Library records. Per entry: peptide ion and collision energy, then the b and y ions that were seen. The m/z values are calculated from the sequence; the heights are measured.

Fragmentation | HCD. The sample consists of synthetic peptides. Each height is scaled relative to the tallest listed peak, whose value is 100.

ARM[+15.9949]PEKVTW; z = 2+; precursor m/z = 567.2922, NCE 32
205.097[84%] [y1]
228.146[5%] [b2]
306.145[100%] [y2]
365.189[5%] [b6 2+]
375.181[9%] [b3]
380.205[4%] [y6 2+]
414.723[30%] [b7 2+]
465.247[40%] [b8 2+]
533.308[5%] [y4]
601.276[32%] [b5]
729.371[30%] [b6]
759.404[7%] [y6]
828.440[54%] [b7]
929.487[11%] [b8]

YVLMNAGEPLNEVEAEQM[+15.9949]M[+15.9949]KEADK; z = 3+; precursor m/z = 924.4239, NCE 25
263.139[100%] [b2]
376.223[57%] [b3]
507.264[11%] [b4]
621.307[7%] [b5]
692.344[9%] [b6]
842.364[11%] [y14 2+]
947.432[61%] [y16 2+]
1012.444[19%] [y8]
1040.464[65%] [y18 2+]
1075.983[21%] [y19 2+]
1133.004[36%] [y20 2+]
1198.524[22%] [y21 2+]
1255.066[11%] [y22 2+]
1255.566[43%] [b22 2+]

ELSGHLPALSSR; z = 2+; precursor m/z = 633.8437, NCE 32
175.119[3%] [y1]
243.134[3%] [b2]
262.151[1%] [y2]
330.166[1%] [b3]
349.183[4%] [y3]
387.187[1%] [b4]
440.754[6%] [y8 2+]
462.267[2%] [y4]
469.264[3%] [y9 2+]
512.780[13%] [y10 2+]
524.246[17%] [b5]
533.304[3%] [y5]
569.322[5%] [y11 2+]
630.357[100%] [y6]
637.330[14%] [b6]
743.441[26%] [y7]
805.420[1%] [b8]
880.500[5%] [y8]
918.504[1%] [b9]
937.521[5%] [y9]
1024.553[11%] [y10]

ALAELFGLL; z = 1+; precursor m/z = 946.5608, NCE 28
132.102[1%] [y1]
185.128[20%] [b2]
245.186[8%] [y2]
256.166[25%] [b3]
302.207[5%] [y3]
385.208[100%] [b4]
449.276[15%] [y4]
498.292[52%] [b5]
562.360[10%] [y5]
645.361[20%] [b6]
691.403[2%] [y6]
702.382[62%] [b7]
762.440[1%] [y7]
815.466[19%] [b8]

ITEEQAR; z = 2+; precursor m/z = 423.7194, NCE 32
175.119[20%] [y1]
215.139[20%] [b2]
374.215[20%] [y3]
503.257[23%] [y4]
632.300[89%] [y5]
733.348[100%] [y6]

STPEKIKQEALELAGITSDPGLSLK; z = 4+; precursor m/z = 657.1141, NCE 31
147.113[6%] [y1]
189.087[7%] [b2]
260.197[2%] [y2]
307.697[26%] [y6 2+]
347.229[8%] [y3]
365.211[2%] [y7 2+]
459.251[7%] [y9 2+]
460.313[2%] [y4]
517.334[6%] [y5]
521.282[1%] [b9 2+]
556.801[1%] [b10 2+]
604.003[10%] [b17 3+]
613.343[3%] [b11 2+]
614.387[100%] [y6]
677.864[12%] [b12 2+]
729.414[21%] [y7]
734.406[10%] [b13 2+]
769.925[6%] [b14 2+]
784.456[5%] [b7]
798.436[46%] [b15 2+]
816.446[28%] [y8]
854.978[9%] [b16 2+]
917.494[38%] [y9]
1006.531[3%] [b19 2+]
1087.599[2%] [y11]

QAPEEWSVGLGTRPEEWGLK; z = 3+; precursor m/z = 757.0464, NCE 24
147.113[4%] [y1]
200.103[34%] [b2]
297.156[2%] [b3]
317.218[2%] [y3]
503.298[4%] [y4]
555.241[2%] [b5]
586.807[6%] [y10 2+]
643.349[3%] [y11 2+]
671.859[21%] [y12 2+]
721.394[12%] [y13 2+]
764.910[50%] [y14 2+]
857.949[45%] [y15 2+]
858.436[41%] [y7]
922.471[23%] [y16 2+]
986.992[11%] [y17 2+]
1035.518[100%] [y18 2+]
1071.037[3%] [y19 2+]
1342.711[1%] [y12]